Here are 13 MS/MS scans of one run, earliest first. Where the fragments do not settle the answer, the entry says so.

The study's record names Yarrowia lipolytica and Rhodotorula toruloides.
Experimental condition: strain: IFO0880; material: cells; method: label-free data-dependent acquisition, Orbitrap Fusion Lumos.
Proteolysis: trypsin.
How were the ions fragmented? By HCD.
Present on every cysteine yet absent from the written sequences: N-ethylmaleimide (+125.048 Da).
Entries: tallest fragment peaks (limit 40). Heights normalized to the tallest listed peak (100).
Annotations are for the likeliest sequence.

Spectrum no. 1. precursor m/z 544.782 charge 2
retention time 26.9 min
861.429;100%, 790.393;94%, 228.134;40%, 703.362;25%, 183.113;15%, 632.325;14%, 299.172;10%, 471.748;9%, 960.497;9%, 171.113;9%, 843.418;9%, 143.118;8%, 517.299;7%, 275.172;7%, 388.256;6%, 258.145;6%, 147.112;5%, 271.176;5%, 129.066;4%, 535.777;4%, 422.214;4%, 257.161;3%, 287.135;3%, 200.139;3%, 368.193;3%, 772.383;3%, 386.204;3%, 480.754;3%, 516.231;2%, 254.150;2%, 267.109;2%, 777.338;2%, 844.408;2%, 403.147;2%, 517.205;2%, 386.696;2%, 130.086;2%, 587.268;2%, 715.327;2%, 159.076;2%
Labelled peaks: {"y1": 147.112, "y2": 275.172, "y3": 388.256, "y4": 517.299, "y5": 632.325, "y6": 703.362, "y7": 790.393, "y8": 861.429, "y9": 960.497, "y9++": 480.754, "b2": 129.066, "b3": 228.134, "b4": 299.172, "b5": 386.204, "y1-NH3": 130.086, "y2-H2O": 257.161, "y2-NH3": 258.145, "y7-H2O": 772.383, "y7-H2O++": 386.696, "y8-H2O": 843.418, "y8-NH3": 844.408, "y8-H2O++": 422.214, "y9-H2O++": 471.748, "b5-H2O": 368.193, "a3": 200.139, "a4": 271.176, "parent-H2O++": 535.777, "internal AV-CO": 143.118, "internal AS": 159.076, "internal AV": 171.113, "internal SADE": 403.147}
Top hit: GAVASADELQK
Conf.: 99%
Chemical formula: C45H77N13O18

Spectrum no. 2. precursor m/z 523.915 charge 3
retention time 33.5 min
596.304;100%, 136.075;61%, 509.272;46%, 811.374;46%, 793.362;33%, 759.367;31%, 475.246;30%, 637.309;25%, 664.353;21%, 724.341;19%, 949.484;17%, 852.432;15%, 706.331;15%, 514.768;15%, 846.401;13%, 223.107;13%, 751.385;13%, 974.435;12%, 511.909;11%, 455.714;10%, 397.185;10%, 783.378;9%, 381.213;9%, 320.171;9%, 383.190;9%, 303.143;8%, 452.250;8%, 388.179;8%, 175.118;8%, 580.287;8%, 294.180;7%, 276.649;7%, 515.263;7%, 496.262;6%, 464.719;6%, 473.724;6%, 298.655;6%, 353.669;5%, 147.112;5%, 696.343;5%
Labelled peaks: {"y1": 147.112, "y2": 294.180, "y3": 381.213, "y4": 452.250, "y5": 509.272, "y6": 596.304, "y6++": 298.655, "y7": 759.367, "y8": 846.401, "b2": 320.171, "b4": 580.287, "b5": 637.309, "b6": 724.341, "b7": 811.374, "b8": 974.435, "b2-NH3": 303.143, "b6-H2O": 706.331, "b6-H2O++": 353.669, "b7-H2O": 793.362, "b7-H2O++": 397.185, "a6": 696.343, "a7": 783.378, "imm(Y)": 136.075}
Top hit: YRPYGSSYSGASFK
Conf.: 99%
Chemical formula: C72H100N18O22

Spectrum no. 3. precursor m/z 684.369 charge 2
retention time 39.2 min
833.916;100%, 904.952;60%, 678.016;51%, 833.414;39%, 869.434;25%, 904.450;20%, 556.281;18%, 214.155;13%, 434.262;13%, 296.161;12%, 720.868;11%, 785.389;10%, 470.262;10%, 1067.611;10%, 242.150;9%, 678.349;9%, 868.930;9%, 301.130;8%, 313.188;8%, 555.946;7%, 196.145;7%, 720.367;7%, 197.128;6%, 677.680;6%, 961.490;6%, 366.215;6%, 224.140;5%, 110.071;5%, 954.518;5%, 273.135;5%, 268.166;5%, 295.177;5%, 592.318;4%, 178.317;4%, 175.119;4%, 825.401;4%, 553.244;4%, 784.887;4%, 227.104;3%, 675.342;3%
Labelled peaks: {"y4": 470.262, "y9": 954.518, "y10": 1067.611, "b2": 301.130, "a2": 273.135, "imm(H)": 110.071}
Top hit: HYIAATLQPPEK
Conf.: 80%

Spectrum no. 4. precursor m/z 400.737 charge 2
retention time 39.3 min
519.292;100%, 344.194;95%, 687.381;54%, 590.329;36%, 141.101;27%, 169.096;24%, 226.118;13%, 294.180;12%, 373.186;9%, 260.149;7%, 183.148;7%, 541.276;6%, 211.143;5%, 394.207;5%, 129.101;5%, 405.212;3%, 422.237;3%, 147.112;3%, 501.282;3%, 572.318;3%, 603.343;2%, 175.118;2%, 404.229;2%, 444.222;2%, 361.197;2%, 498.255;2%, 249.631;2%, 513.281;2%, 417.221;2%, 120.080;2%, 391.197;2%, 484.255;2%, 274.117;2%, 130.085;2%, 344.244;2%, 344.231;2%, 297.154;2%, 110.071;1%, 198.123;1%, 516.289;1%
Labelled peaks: {"y1": 147.112, "y2": 294.180, "y3": 422.237, "y4": 519.292, "y4++": 260.149, "y5": 590.329, "y6": 687.381, "y6++": 344.194, "b2": 211.143, "y1-H2O": 129.101, "y1-NH3": 130.085, "y3-H2O": 404.229, "y3-NH3": 405.212, "y4-H2O": 501.282, "a2": 183.148, "internal PA-CO": 141.101, "internal PA": 169.096, "internal PQ-CO": 198.123, "internal PQ": 226.118, "internal APQ": 297.154, "internal PQF": 373.186, "internal PAPQ": 394.207, "internal APQF": 444.222, "internal PAPQF": 541.276, "imm(F)": 120.080}
Top hit: IPAPQFK
Conf.: 99%
Chemical formula: C39H61N9O9

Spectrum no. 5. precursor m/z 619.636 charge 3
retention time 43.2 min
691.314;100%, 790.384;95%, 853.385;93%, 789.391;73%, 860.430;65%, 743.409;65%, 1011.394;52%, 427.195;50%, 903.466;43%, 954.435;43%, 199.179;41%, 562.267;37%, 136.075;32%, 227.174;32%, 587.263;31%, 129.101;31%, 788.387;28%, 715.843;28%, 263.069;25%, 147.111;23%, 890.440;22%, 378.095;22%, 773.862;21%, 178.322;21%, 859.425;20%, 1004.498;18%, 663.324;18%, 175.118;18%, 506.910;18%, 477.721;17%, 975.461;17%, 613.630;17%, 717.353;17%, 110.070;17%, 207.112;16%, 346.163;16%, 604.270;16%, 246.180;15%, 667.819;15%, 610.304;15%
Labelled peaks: {"y1": 147.111, "y7": 853.385, "y7++": 427.195, "y8": 954.435, "y8++": 477.721, "b4": 562.267, "b5": 691.314, "b5++": 346.163, "b6": 790.384, "b7": 903.466, "b8": 1004.498, "y1-H2O": 129.101, "y7-CH4SO": 789.391, "y8-CH4SO": 890.440, "a5": 663.324, "parent-H2O+++": 613.630, "imm(Y)": 136.075}
Top hit: RNYQEVITPNM[+15.9949]FNSK
Conf.: 90%
Chemical formula: C80H125N23O26S

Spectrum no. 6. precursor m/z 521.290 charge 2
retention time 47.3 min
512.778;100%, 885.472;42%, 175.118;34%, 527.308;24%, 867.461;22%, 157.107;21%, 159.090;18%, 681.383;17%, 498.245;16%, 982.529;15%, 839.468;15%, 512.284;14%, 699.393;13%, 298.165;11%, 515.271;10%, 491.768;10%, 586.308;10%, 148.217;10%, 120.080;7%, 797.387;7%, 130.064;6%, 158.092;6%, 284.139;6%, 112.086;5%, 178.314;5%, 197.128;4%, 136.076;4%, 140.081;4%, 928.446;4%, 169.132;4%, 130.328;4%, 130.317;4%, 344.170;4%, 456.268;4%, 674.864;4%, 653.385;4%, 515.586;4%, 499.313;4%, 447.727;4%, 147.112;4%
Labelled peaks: {"y1": 175.118, "y4": 515.271, "y5": 586.308, "y6": 699.393, "y7": 885.472, "b3": 456.268, "b4": 527.308, "b6": 681.383, "b7": 867.461, "y1-H2O": 157.107, "y1-NH3": 158.092, "y2-NH3": 344.170, "y4-NH3": 498.245, "a4": 499.313, "a6": 653.385, "a7": 839.468, "parent-H2O++": 512.284, "parent-NH3++": 512.778, "imm(R-NH3)": 112.086, "imm(W)": 159.090}
Top hit: RWLAPGWR
Conf.: 99%
Chemical formula: C50H72N16O9

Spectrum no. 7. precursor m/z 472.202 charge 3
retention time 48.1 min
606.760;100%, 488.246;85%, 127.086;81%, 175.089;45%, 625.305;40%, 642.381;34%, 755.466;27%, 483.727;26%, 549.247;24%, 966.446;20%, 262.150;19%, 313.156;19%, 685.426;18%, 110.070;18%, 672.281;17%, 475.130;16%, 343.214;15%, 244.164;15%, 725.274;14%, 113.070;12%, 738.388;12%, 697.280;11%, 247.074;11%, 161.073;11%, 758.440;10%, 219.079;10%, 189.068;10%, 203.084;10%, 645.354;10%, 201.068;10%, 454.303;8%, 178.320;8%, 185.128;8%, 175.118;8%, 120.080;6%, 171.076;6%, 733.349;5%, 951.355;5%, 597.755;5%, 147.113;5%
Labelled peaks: {"y1": 175.118, "y2": 262.150, "y4": 488.246, "y5": 625.305, "y5++": 313.156, "y6": 738.388, "y7": 966.446, "y7++": 483.727, "y8++": 549.247, "y9++": 606.760, "y10++": 672.281, "b2": 203.084, "y9-H2O++": 597.755, "a2": 175.089, "internal MD-CO": 219.079, "internal MD": 247.074, "internal DMC": 475.130, "imm(H)": 110.070}
Top hit: AMDMCLHPESR
Conf.: 99%
Chemical formula: C57H91N17O19S3

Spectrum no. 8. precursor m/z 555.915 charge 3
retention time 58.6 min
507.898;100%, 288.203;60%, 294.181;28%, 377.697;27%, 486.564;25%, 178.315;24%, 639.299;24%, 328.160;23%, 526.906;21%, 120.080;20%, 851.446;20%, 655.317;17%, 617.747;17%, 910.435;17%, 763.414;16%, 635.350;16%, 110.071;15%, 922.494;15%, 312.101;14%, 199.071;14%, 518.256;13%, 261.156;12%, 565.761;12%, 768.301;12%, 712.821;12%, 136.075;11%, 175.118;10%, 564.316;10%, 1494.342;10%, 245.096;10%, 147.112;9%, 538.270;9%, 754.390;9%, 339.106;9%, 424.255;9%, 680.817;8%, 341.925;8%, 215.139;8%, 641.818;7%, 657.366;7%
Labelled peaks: {"y1": 175.118, "y2": 288.203, "y4": 518.256, "y5": 655.317, "y5++": 328.160, "y6": 754.390, "y6++": 377.697, "y9++": 565.761, "y10++": 639.299, "y11++": 712.821, "y12+++": 507.898, "y13+++": 526.906, "y11-CH4SO++": 680.817, "internal PM[+15.9949]FNFD": 768.301, "imm(H)": 110.071, "imm(F)": 120.080}
Top hit: SGPM[+15.9949]FNFDVHDDIR
Conf.: 99%
Chemical formula: C72H104N20O24S

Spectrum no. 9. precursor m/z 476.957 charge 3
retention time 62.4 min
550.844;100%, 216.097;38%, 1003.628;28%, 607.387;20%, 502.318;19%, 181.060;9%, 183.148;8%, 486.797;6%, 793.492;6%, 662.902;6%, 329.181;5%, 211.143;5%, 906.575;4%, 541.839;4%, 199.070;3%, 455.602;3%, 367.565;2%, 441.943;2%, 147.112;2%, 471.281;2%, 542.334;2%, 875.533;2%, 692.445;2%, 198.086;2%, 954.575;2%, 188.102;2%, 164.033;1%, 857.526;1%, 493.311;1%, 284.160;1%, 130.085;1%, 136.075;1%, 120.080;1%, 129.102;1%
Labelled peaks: {"y1": 147.112, "y5": 692.445, "y6": 793.492, "y7": 906.575, "y8": 1003.628, "y8++": 502.318, "y9++": 550.844, "y9+++": 367.565, "y10++": 607.387, "b2": 216.097, "b3": 329.181, "y1-H2O": 129.102, "y1-NH3": 130.085, "y8-H2O++": 493.311, "y9-H2O++": 541.839, "y9-NH3++": 542.334, "y11-NH3++": 662.902, "b2-H2O": 198.086, "b2-NH3": 199.070, "a2": 188.102, "parent-NH3+++": 471.281, "internal LP-CO": 183.148, "internal LP": 211.143, "imm(Y)": 136.075}
Top hit: SQLPPLTYRLIK
Conf.: 99%
Chemical formula: C67H113N17O17

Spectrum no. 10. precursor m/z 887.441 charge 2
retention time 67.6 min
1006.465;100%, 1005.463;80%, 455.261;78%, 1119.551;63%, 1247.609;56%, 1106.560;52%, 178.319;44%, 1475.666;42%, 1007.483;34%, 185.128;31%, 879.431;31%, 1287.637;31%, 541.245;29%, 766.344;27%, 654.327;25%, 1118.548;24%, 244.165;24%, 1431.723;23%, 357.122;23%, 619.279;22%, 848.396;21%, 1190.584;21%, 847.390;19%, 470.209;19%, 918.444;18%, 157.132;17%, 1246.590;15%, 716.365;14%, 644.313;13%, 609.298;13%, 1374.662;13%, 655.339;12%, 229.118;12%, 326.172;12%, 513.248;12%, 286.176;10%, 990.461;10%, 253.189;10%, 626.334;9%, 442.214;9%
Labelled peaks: {"y6": 619.279, "y7": 766.344, "y8": 879.431, "y9": 1007.483, "y10": 1106.560, "y13": 1431.723, "y13++": 716.365, "b2": 229.118, "y9-NH3": 990.461, "internal PEV": 326.172}
Top hit: VENPEVVQLFGGNTDR
Conf.: 90%
Chemical formula: C76H120N22O27
Likely co-fragmented peptide: IALCGAISAYNDPNPK (2+, m/z 886.44): b2 185.128, y2 244.165, y4 455.261, b6 654.327, y7 847.390, y9 1005.463, y10 1118.548

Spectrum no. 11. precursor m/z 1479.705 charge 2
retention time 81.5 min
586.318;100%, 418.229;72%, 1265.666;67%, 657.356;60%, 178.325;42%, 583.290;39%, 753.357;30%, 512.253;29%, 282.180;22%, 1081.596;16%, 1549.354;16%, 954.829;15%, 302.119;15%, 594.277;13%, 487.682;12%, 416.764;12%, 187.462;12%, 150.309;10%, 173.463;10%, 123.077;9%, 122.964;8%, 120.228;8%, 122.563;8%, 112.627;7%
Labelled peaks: {"y4": 418.229, "y6": 586.318, "y7": 657.356, "y11": 1081.596, "y13": 1265.666, "b2": 302.119, "b4": 512.253, "b5": 583.290, "b7-H2O": 753.357, "internal PLA": 282.180}
Top hit: [+42.0106]-MQPLASTSAGSEQFDTPSPIDVAPAPSSK
Conf.: 90%
Chemical formula: C127H200N32O47S

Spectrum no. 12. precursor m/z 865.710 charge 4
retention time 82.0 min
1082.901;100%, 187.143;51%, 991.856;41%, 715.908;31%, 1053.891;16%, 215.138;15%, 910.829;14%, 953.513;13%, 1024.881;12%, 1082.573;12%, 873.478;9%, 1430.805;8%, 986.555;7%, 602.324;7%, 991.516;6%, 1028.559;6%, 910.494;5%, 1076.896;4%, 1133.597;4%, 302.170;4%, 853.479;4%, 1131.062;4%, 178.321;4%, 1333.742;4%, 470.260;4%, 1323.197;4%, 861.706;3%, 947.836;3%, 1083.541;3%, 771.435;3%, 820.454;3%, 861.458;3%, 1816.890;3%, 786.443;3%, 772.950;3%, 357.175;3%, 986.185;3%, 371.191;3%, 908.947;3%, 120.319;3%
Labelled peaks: {"y6": 602.324, "y8": 786.443, "y9": 873.478, "y10": 986.555, "y13": 1333.742, "y14": 1430.805, "y14++": 715.908, "y20++": 1028.559, "y26+++": 910.494, "y28+++": 991.516, "y31+++": 1082.573, "b2": 215.138, "b3": 302.170, "b27+++": 953.513, "b4-H2O": 371.191, "b5-H2O": 470.260, "a2": 187.143, "parent-NH3++++": 861.458, "internal PAST": 357.175, "parent-NH3++++ isotope": 861.706, "y26+++ isotope": 910.829}
Top hit: TISSVDQGDVFRVPESAQLPPLHISALPASTAR
Conf.: 90%
Chemical formula: C152H247N43O49

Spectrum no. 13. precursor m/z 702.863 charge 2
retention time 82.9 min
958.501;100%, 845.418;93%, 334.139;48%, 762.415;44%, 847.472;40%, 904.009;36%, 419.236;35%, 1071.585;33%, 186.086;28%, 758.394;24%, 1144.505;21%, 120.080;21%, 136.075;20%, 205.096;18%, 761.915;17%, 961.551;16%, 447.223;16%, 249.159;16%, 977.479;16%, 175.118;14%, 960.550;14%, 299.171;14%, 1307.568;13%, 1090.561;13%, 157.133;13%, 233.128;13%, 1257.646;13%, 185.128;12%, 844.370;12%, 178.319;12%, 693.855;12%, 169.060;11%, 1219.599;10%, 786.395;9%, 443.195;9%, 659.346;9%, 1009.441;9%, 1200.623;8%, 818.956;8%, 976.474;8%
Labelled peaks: {"y1": 175.118, "y6": 845.418, "y7": 958.501, "y8": 1071.585, "y9": 1200.623, "y10": 1257.646, "b2": 205.096, "b3": 334.139, "b4": 447.223, "parent-H2O++": 693.855, "imm(F)": 120.080}
Top hit: FGEILSCEIIR
Conf.: 99%
Chemical formula: C63H101N15O19S